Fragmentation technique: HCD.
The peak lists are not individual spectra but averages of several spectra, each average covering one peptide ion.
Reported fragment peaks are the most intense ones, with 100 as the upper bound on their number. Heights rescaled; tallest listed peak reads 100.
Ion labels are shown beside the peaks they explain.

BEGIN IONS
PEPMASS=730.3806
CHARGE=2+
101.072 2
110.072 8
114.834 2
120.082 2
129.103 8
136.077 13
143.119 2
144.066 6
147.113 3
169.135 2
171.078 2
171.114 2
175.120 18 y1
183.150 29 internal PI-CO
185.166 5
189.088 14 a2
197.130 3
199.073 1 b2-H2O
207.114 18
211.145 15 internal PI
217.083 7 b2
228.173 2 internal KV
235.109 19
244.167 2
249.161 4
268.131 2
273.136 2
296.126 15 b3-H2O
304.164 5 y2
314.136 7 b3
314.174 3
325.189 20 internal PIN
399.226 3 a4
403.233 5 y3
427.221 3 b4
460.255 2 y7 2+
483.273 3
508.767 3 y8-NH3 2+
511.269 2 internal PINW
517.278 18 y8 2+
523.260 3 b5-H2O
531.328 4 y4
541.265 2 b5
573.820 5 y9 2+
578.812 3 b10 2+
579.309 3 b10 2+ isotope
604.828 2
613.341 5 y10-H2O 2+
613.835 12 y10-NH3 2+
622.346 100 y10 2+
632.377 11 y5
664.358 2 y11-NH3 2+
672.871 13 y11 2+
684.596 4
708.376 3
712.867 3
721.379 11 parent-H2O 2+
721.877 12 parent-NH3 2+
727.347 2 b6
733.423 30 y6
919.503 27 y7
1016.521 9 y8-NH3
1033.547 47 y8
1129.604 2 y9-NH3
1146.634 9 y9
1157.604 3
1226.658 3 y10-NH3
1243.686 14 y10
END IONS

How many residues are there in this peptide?
12 amino acid residues.

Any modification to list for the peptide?
No, none.

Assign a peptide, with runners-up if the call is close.
DTPINWTTKVER (0.99)